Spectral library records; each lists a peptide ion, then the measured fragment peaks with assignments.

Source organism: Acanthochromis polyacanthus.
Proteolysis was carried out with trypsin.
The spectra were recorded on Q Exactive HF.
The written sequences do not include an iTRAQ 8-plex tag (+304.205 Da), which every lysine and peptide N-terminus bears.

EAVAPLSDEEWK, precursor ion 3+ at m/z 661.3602
picco 101.071: 71,
picco 102.055: 165 "immonium E",
picco 110.072: 75,
picco 122.010: 149,
picco 130.065: 62,
picco 132.081: 61,
picco 136.076: 94,
picco 139.086: 196,
picco 141.093: 96,
picco 141.104: 159,
picco 143.100: 332,
picco 145.110: 314,
picco 147.108: 266,
picco 149.116: 196,
picco 157.097: 77,
picco 159.092: 465 "immonium W",
picco 161.111: 149,
picco 163.098: 67,
picco 165.118: 80,
picco 166.102: 64,
picco 175.119: 83,
picco 183.149: 224,
picco 188.110: 64,
picco 201.183: 848,
picco 203.066: 112,
picco 203.184: 171,
picco 205.190: 282,
picco 211.144: 159,
picco 215.121: 68,
picco 217.082: 75,
picco 219.194: 658,
picco 221.195: 113,
picco 223.201: 290,
picco 233.131: 68,
picco 241.082: 59,
picco 245.077: 139,
picco 298.176: 72 "internal PLS",
picco 305.210: 303 "cleaved tag",
picco 376.246: 81,
picco 390.298: 59,
picco 395.191: 74,
picco 413.202: 130 "internal PLSD",
picco 418.296: 261,
picco 419.249: 170,
picco 420.239: 82,
picco 434.254: 259 "b1",
picco 451.316: 1000 "y1",
picco 477.297: 61 "a2",
picco 505.290: 522 "b2",
picco 508.339: 89,
picco 518.320: 256,
picco 533.323: 58,
picco 565.359: 260,
picco 576.363: 109 "a3",
picco 604.359: 743 "b3",
picco 631.407: 147,
picco 637.395: 344 "y2",
picco 674.391: 58,
picco 675.396: 892 "b4",
picco 703.424: 145,
picco 766.431: 87 "y3",
picco 885.529: 72 "b6",
picco 895.481: 63 "y4",
picco 903.601: 105
Probability correct: 99%

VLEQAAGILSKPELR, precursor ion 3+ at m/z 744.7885
picco 101.071: 135 "immonium Q",
picco 102.055: 87 "immonium E",
picco 110.071: 109,
picco 136.075: 34,
picco 139.086: 222,
picco 141.093: 87,
picco 141.104: 164,
picco 143.100: 345,
picco 143.119: 31,
picco 145.110: 349,
picco 147.108: 234,
picco 149.117: 182,
picco 157.097: 85,
picco 159.104: 37,
picco 161.110: 167,
picco 165.118: 86,
picco 175.119: 399 "y1",
picco 185.165: 34,
picco 200.103: 63 "internal QA",
picco 201.183: 900,
picco 203.184: 155,
picco 205.190: 342,
picco 212.657: 60,
picco 213.160: 61,
picco 219.194: 601,
picco 221.194: 105,
picco 223.201: 206,
picco 240.098: 71 "internal EQ-H2O",
picco 243.134: 96 "internal LE",
picco 258.108: 76 "internal EQ",
picco 271.177: 33 "y2-NH3",
picco 288.202: 547 "y2",
picco 305.209: 346 "cleaved tag",
picco 311.135: 75,
picco 371.192: 81 "internal LEQ",
picco 376.288: 100 "a1",
picco 403.276: 69,
picco 404.279: 1000 "b1",
picco 418.295: 73,
picco 423.252: 34,
picco 424.215: 31,
picco 451.316: 102,
picco 497.272: 62 "y4-NH3",
picco 514.297: 514 "y4",
picco 517.364: 333 "b2",
picco 646.403: 289 "b3",
picco 663.423: 30,
picco 774.464: 262 "b4",
picco 845.505: 170 "b5",
picco 916.535: 89 "b6",
picco 946.581: 87,
picco 964.578: 51 "b13-NH3^2+",
picco 973.558: 324 "b7",
picco 1033.629: 279 "y6",
picco 1086.644: 109 "b8",
picco 1146.712: 276 "y7",
picco 1148.696: 28,
picco 1156.658: 70,
picco 1259.782: 30 "y8",
picco 1316.815: 183 "y9",
picco 1387.848: 108 "y10",
picco 1458.856: 30,
picco 1459.883: 30,
picco 1524.853: 34
Probability correct: 99%